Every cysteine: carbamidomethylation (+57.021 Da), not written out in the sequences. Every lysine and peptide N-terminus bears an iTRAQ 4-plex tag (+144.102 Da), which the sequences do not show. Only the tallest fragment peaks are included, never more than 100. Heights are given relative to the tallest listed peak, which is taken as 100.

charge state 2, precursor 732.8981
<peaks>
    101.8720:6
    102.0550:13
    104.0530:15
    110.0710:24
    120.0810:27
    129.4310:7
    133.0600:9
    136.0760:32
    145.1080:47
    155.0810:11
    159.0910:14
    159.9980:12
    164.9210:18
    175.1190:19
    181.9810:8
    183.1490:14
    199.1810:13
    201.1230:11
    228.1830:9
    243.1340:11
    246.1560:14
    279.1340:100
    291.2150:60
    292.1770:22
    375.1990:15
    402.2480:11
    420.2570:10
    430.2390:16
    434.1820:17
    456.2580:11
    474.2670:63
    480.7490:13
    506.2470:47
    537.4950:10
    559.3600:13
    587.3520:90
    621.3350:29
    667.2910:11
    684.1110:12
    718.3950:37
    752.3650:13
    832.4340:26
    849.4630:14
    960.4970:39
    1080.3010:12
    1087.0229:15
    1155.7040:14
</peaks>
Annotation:
m/z 102.0550: imm E
m/z 104.0530: imm M
m/z 136.0760: imm Y
m/z 145.1080: whole tag
m/z 201.1230: int TV
m/z 246.1560: a1
m/z 279.1340: y2
m/z 375.1990: b2
m/z 456.2580: b3-H2O
m/z 474.2670: b3
m/z 559.3600: a4
m/z 587.3520: b4
m/z 718.3950: b5
m/z 832.4340: b6
m/z 960.4970: b7
Best candidate: ETVIMNQILPY (firm, 99%)
Modified residues: only the fixed ones
Formula: C64[13C]3H109N14[15N]O19S
Precursor mass error: +0.0 ppm
Matched intensity: 50%
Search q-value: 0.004
Protein: Serine/threonine-protein phosphatase 2A 65 kDa regulatory subunit A beta isoform (Ppp2r1b, Q7TNP2)
Position in protein: 331-341
Neutral mass: 1463.782 Da
Termini: one end was not made by the enzyme
Residues whose order the peaks leave open: E1-T2, P10-Y11

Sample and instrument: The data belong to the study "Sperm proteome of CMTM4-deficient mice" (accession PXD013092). The sample is from Mus musculus. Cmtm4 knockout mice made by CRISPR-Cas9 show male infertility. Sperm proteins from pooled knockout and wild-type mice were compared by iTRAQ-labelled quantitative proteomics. Sample conditions: material: sperm; itraq mix: Cmtm4 knockout and wild type. Cleavage enzyme: trypsin. These spectra were measured on Q Exactive.